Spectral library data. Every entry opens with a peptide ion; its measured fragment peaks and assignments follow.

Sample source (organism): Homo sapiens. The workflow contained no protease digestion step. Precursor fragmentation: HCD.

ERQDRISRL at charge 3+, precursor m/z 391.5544
MZ=353.860|INT=100
MZ=375.235|INT=30 "y3"
MZ=371.872|INT=20
MZ=444.258|INT=19 "y7^2"
MZ=322.714|INT=17 "y5^2"
MZ=435.744|INT=16 "y7-NH3^2"
MZ=529.237|INT=16 "b4"
MZ=488.320|INT=16 "y4"
MZ=347.857|INT=15
MZ=371.118|INT=13
MZ=266.172|INT=13
MZ=385.882|INT=12 "parent-NH3^3"
MZ=457.253|INT=12
MZ=129.102|INT=11
MZ=379.203|INT=11
MZ=387.714|INT=11
MZ=385.552|INT=11 "parent-H2O^3"
MZ=451.744|INT=11
MZ=348.544|INT=10
MZ=513.795|INT=10 "y8-NH3^2"
MZ=310.847|INT=10
MZ=262.151|INT=9
MZ=546.263|INT=9
MZ=102.055|INT=9 "a1"
MZ=215.019|INT=8
MZ=283.066|INT=8
MZ=173.129|INT=8
MZ=498.306|INT=7
MZ=365.868|INT=7
MZ=115.087|INT=7
MZ=269.124|INT=7 "b2-NH3"
MZ=343.172|INT=7 "b5^2"
MZ=511.226|INT=7 "b4-H2O"
MZ=380.231|INT=6 "y6^2"
MZ=112.087|INT=6 "R-NH3 immonium"
MZ=521.774|INT=5
MZ=449.248|INT=5
MZ=328.175|INT=5
MZ=528.250|INT=5
MZ=512.769|INT=5 "b8-NH3^2"
Match confidence: firm

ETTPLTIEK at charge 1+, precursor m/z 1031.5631
MZ=700.426|INT=100 "y6"
MZ=935.492|INT=65
MZ=312.192|INT=58 "TPL internal"
MZ=304.161|INT=55
MZ=490.288|INT=53 "y4"
MZ=294.182|INT=50 "TPL-H2O internal"
MZ=1013.556|INT=41 "parent-H2O"
MZ=916.507|INT=30
MZ=250.095|INT=28
MZ=607.311|INT=27
MZ=146.558|INT=26
MZ=389.240|INT=25 "y3"
MZ=625.317|INT=24 "b6-H2O"
MZ=175.120|INT=23
MZ=211.144|INT=23
MZ=136.062|INT=21
MZ=276.156|INT=20 "y2"
MZ=554.322|INT=20 "PLTIE internal"
MZ=395.230|INT=19
MZ=178.259|INT=18
MZ=738.406|INT=18 "b7-H2O"
MZ=314.137|INT=17
MZ=801.480|INT=16 "y7"
MZ=933.480|INT=15
MZ=542.286|INT=15 "b5"
MZ=302.136|INT=15
MZ=720.400|INT=15
MZ=1014.532|INT=14 "parent-NH3"
MZ=682.420|INT=14 "y6-H2O"
MZ=425.277|INT=13 "PLTI internal"
MZ=413.241|INT=13 "TTPL internal"
MZ=411.191|INT=13 "b4-H2O"
MZ=401.207|INT=13
MZ=183.149|INT=13
MZ=524.273|INT=12 "b5-H2O"
MZ=258.146|INT=12 "y2-H2O"
MZ=643.338|INT=11 "b6"
MZ=459.296|INT=11
MZ=407.264|INT=11
MZ=459.067|INT=11
Match confidence: firm

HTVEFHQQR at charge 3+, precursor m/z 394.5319
MZ=110.071|INT=100 "H immonium"
MZ=431.238|INT=29 "y3"
MZ=129.102|INT=29
MZ=120.081|INT=23 "F immonium"
MZ=173.129|INT=23 "TV-CO internal"
MZ=352.207|INT=22
MZ=525.279|INT=21
MZ=568.291|INT=21 "y4"
MZ=389.228|INT=17
MZ=175.119|INT=15 "y1"
MZ=844.411|INT=13 "y6"
MZ=303.176|INT=13 "y2"
MZ=239.114|INT=13 "b2"
MZ=178.255|INT=12
MZ=378.886|INT=11
MZ=715.365|INT=11 "y5"
MZ=383.249|INT=11
MZ=534.803|INT=9
MZ=201.124|INT=9 "TV internal"
MZ=334.899|INT=9
MZ=132.101|INT=9
MZ=467.233|INT=9 "b4"
MZ=183.113|INT=8 "TV-H2O internal"
MZ=284.650|INT=8 "y4^2"
MZ=178.273|INT=8
MZ=266.817|INT=7
MZ=116.070|INT=7
MZ=457.262|INT=7
MZ=396.203|INT=7
MZ=451.760|INT=7
MZ=492.305|INT=7
MZ=341.193|INT=6
MZ=1099.950|INT=6
MZ=456.275|INT=6
MZ=511.785|INT=6
MZ=557.347|INT=6
MZ=356.534|INT=6
MZ=470.271|INT=6
MZ=147.113|INT=6
MZ=352.911|INT=6
Match confidence: firm

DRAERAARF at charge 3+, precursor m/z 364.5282
MZ=315.505|INT=100
MZ=279.170|INT=42
MZ=194.118|INT=41
MZ=346.213|INT=37
MZ=410.725|INT=29 "y7^2"
MZ=344.845|INT=28
MZ=277.163|INT=24
MZ=464.261|INT=21 "y4"
MZ=337.191|INT=20
MZ=326.186|INT=17 "y8^3"
MZ=489.241|INT=17
MZ=120.081|INT=16 "F immonium"
MZ=393.224|INT=16 "y3"
MZ=394.210|INT=15
MZ=309.831|INT=14
MZ=235.144|INT=14
MZ=474.247|INT=13
MZ=255.109|INT=13 "b2-NH3"
MZ=176.107|INT=13
MZ=343.173|INT=12 "b3"
MZ=115.087|INT=11
MZ=472.214|INT=11 "b4"
MZ=150.092|INT=11
MZ=320.197|INT=11
MZ=333.168|INT=11
MZ=129.102|INT=11
MZ=272.136|INT=10 "b2"
MZ=102.055|INT=9 "E immonium"
MZ=480.258|INT=9 "y8-NH3^2"
MZ=317.194|INT=9
MZ=329.512|INT=8
MZ=112.087|INT=8 "R-NH3 immonium"
MZ=211.118|INT=8
MZ=310.686|INT=8 "y5^2"
MZ=314.663|INT=8 "b5^2"
MZ=281.185|INT=8
MZ=371.700|INT=8
MZ=537.771|INT=7
MZ=295.826|INT=7
MZ=415.716|INT=7
Match confidence: firm